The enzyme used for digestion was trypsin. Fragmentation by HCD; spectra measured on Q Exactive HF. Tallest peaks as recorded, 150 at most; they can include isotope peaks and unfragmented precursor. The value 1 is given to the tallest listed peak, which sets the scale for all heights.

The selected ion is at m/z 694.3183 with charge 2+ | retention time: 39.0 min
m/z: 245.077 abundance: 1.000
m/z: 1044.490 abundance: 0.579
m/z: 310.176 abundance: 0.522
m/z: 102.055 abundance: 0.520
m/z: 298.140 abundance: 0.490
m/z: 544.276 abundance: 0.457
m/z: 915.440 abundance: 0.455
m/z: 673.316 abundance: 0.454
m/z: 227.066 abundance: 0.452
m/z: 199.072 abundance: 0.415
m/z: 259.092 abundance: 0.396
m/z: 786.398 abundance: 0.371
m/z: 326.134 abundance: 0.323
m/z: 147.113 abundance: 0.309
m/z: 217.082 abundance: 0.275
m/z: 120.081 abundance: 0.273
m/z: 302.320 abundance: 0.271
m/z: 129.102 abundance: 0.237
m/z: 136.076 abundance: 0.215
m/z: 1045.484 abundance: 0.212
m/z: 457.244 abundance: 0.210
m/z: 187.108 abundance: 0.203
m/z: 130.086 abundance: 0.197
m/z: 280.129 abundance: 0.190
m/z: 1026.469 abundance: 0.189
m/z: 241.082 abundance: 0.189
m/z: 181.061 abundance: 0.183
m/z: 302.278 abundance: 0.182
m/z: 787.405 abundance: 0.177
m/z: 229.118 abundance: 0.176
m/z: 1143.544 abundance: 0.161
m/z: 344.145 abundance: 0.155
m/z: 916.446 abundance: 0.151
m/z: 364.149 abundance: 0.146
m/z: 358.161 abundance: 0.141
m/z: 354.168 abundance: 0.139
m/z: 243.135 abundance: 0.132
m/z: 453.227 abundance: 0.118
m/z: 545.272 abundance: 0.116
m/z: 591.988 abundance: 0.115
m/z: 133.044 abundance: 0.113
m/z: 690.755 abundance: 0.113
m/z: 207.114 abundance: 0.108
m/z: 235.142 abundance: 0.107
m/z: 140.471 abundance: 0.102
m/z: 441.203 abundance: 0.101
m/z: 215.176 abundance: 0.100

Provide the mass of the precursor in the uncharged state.
It is 1386.622 Da, since (m/z − 1.00728) × 2 gives that value.

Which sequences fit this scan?
EDVEELESFYK (0.99)

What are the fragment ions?
147.113 = y1+, 310.176 = y2+, 457.244 = y3+, 544.276 = y4+, 673.316 = y5+, 786.398 = y6+, 915.440 = y7+, 1044.490 = y8+, 1143.544 = y9+, 245.077 = b2+, 344.145 = b3+, 129.102 = y1-H2O+, 130.086 = y1-NH3+, 1026.469 = y8-H2O+, 227.066 = b2-H2O+, 326.134 = b3-H2O+, 102.055 = a1+, 217.082 = a2+, 229.118 = internal VE, 241.082 = internal EE-H2O, 243.135 = internal EL, 259.092 = internal EE, 358.161 = internal VEE, 364.149 = internal ESF, 120.081 = imm F, 136.076 = imm Y, 787.405 = y6+ 13C, 916.446 = y7+ 13C, 1045.484 = y8+ 13C